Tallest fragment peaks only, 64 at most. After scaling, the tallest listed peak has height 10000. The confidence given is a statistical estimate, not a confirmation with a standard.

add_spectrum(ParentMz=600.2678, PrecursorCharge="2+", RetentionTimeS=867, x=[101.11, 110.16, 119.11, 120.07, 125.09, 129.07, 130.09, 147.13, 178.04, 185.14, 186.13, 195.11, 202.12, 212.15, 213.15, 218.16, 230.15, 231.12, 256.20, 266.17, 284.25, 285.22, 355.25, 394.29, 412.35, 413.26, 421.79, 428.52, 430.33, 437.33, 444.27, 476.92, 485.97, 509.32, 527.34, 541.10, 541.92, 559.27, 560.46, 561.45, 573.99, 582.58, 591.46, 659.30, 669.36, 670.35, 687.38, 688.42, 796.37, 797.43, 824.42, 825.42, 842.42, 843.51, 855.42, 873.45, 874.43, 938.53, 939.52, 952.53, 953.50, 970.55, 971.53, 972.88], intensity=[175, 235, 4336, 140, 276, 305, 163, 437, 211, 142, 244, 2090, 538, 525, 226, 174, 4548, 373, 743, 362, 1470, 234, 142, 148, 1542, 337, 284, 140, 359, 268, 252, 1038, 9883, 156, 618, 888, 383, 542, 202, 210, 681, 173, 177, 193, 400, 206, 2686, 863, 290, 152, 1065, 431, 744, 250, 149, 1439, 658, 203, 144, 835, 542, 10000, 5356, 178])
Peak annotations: y1 +K = 147.13, y2 +H = 284.25, y3 +A = 355.25, y4 +G = 412.35, y5 +D = 527.34, y6 +C[Carbamidomethyl] = 687.38, y7 +W = 873.45, y7^2 = 437.33, y8 +P = 970.55, y8^2 = 485.97, b2 +TQ = 230.15, y2-18 = 266.17, y5-18 = 509.32, y6-18 = 669.36, y7-18 = 855.42, y8-18 = 952.53, y8-18^2 = 476.92, y9-18^2 = 541.10, b2-18 = 212.15, a2 = 202.12, immonium H = 110.16, y4+i = 413.26, y6+i = 688.42, y7+i = 874.43, y8+i = 971.53
Top hit: TQPWC[Carbamidomethyl]DGAHK, probability 99%
Modifications: carbamidomethylation on C5 | Elemental formula: C51H74N16O16S | Theoretical neutral mass: 1198.5189 Da | Mass error: +1.8 ppm | Matched intensity: 72% | Bond coverage: 8 of 9 | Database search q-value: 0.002 | From protein: Zinc finger CDGSH-type domain-containing protein (TGME49_254030, A0A125YQF2) | Location: 41-50 | Organism: Toxoplasma gondii | Observed mass: 1198.521 Da

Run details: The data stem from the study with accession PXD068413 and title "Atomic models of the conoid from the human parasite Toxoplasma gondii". The specimen is from Toxoplasma gondii. Protease: trypsin. Acquisition was done on Orbitrap Eclipse. Fragments were measured at unit resolution, so match them within 0.5 m/z.